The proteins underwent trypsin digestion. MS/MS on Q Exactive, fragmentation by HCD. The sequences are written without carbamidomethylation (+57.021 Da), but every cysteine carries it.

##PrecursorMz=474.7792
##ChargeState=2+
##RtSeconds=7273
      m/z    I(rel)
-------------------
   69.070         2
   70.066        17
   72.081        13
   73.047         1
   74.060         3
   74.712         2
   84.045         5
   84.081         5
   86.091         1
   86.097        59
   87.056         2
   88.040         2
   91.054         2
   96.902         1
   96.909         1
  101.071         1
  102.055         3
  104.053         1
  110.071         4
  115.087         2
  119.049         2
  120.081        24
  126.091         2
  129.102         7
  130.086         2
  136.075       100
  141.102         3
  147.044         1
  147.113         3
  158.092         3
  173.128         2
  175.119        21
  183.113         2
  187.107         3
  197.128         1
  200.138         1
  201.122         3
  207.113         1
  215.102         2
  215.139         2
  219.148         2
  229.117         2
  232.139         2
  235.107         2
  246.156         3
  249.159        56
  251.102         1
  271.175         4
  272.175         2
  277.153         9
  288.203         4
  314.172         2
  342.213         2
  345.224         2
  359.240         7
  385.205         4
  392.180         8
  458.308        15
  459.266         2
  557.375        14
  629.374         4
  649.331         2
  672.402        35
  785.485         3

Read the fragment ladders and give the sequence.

Precursor record: m/z 474.7792 | charge 2+ | neutral mass 947.544 Da.

The y ladder begins at 19.018 (water plus a proton) and is read from the C-terminus:
y1 175.119: +156.101 = R
y2 288.203: +113.084 = L/I
y3 359.240: +71.037 = A
y4 458.308: +99.068 = V
y5 557.375: +99.067 = V
y6 672.402: +115.027 = D
y7 785.485: +113.083 = L/I
The gap from the last y ion to the whole peptide (MH+) is 163.07, which corresponds to Y

Here is the b series, read from the N-terminus and starting from a proton (1.007):
b2 277.153: +276.146 = tentatively L/I + Y, order unknown
b3 392.180: +115.027 = D

The matched peptide reads YLDVVAIR and has a calculated mass of 947.544 Da. Caveat: nothing in these steps tells L from I.

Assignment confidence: 99%
Matched peaks: y(1) 175.119, y(2) 288.203, y(3) 359.240, y(4) 458.308, y(5) 557.375, y(6) 672.402, y(7) 785.485, b(2) 277.153, b(3) 392.180, y(1)-17 158.092, y(2)-17 271.175, y(3)-17 342.213, a(2) 249.159, int(DV-28) 187.107, int(LD-28) 201.122, int(DV) 215.102, int(LD) 229.117, int(DVV) 314.172, int(DVVA) 385.205, imm(V) 72.081, imm(L/I) 86.097, imm(D) 88.040, imm(Y) 136.075